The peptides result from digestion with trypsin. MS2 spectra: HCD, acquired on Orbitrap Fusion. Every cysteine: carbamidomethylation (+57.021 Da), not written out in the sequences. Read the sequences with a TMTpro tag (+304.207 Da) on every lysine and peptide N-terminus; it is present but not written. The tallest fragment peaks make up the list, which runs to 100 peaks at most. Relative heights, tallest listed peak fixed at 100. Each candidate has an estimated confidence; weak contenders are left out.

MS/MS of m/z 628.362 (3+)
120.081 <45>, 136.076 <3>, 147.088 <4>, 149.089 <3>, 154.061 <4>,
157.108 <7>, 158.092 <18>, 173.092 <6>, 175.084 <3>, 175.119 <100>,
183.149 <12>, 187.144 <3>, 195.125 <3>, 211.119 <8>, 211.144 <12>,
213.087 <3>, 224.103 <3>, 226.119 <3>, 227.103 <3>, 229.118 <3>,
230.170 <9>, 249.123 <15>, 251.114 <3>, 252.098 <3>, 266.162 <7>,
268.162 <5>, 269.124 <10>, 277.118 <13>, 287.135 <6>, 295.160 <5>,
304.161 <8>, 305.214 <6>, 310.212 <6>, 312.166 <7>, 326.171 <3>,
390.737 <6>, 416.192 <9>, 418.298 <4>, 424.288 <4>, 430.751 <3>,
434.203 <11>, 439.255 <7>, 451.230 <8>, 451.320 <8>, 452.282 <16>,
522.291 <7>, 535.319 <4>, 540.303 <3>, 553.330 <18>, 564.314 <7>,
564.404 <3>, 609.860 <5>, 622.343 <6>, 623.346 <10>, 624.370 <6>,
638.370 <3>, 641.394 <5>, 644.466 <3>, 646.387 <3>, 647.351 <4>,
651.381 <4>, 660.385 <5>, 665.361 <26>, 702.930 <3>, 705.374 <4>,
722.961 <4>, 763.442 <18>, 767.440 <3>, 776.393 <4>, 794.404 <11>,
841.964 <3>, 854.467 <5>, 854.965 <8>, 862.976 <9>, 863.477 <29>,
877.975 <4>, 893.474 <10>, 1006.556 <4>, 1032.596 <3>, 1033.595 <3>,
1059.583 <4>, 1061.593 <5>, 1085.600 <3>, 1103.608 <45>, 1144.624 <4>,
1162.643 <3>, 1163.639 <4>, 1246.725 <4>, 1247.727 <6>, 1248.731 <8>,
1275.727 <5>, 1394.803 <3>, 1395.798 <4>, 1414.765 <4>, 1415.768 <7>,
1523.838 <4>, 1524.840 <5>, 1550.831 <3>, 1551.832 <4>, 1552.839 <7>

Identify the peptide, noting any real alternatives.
{"FTARPLVETIFER": "99%"}

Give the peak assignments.
- F immonium, 120.081
- y1-H2O, 157.108
- y1-NH3, 158.092
- internal TA, 173.092
- y1, 175.119
- internal PL-CO, 183.149
- internal PL, 211.144
- y3++, 226.119
- internal VE, 229.118
- internal FE-CO, 249.123
- internal FE, 277.118
- y2-NH3, 287.135
- y2, 304.161
- cleaved tag, 305.214
- internal PLV, 310.212
- b4++, 390.737
- a1, 424.288
- b5-NH3++, 430.751
- y3-NH3, 434.203
- internal PLVE, 439.255
- y3, 451.230
- b1, 452.282
- b2-H2O, 535.319
- internal PLVET, 540.303
- b2, 553.330
- y4, 564.314
- b8++, 609.860
- b3, 624.370
- y5-H2O, 647.351
- b9-H2O++, 651.381
- b9++, 660.385
- y5, 665.361
- b4-NH3, 763.442
- y6-H2O, 776.393
- y6, 794.404
- y7, 893.474
- y8, 1006.556
- y9-H2O, 1085.600
- y9, 1103.608
- y12-NH3, 1414.765
- y12-NH3 isotope, 1415.768

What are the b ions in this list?
b1, b2, b3, b4, b8 and b9.

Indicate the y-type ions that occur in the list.
y1, y2, y3, y4, y5, y6, y7, y8 and y9.

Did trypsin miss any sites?
No missed cleavages.